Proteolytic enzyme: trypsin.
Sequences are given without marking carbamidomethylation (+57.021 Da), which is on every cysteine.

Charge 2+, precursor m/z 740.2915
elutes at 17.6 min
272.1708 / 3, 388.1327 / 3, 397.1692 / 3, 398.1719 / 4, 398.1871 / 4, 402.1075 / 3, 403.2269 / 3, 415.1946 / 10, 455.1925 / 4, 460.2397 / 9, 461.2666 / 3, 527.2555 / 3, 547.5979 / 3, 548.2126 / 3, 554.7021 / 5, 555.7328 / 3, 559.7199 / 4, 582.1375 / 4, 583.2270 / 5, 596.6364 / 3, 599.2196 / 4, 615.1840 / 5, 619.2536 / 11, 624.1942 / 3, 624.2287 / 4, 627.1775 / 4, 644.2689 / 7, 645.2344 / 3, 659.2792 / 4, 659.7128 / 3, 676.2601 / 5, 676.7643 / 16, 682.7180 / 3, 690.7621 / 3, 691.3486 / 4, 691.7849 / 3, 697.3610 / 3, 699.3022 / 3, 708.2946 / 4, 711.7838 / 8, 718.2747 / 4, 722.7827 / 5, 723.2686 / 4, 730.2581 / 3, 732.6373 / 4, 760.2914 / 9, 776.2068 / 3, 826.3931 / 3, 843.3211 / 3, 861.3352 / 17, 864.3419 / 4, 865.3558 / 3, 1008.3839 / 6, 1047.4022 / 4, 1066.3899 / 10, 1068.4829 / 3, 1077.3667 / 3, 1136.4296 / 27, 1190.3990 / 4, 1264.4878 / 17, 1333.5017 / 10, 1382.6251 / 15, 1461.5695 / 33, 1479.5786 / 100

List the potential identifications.
GASQAGM[+15.9949]TGY[+79.9663]GMPR, secure, 99%

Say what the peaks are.
1479.5786 (prec+) | 1136.4296 (y10+) | 1264.4878 (y11+) | 861.3352 (y7+) | 619.2536 (b7+) | 1333.5017 (y12-H2O+) | 415.1946 (b5+) | 760.2914 (y6+) | 460.2397 (y4+) | 711.7838 (y13++) | 644.2689 (y12-CH4SO++) | 1008.3839 (y8+) | 676.2601 (y12++) | 1190.3990 (b12-H2O+) | 624.2287 (y11-NH3++) | 708.2946 (prec-CH4SO++) | 559.7199 (y10-H2O++) | 398.1719 (b5-NH3+) | 455.1925 (b6-NH3+) | 402.1075 (int(TGY[+79.9663])) | 843.3211 (y7-H2O+) | 1077.3667 (b11+) | 272.1708 (y2+)

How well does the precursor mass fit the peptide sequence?
Compared with the calculated m/z (740.2915), the error amounts to +0.1 ppm.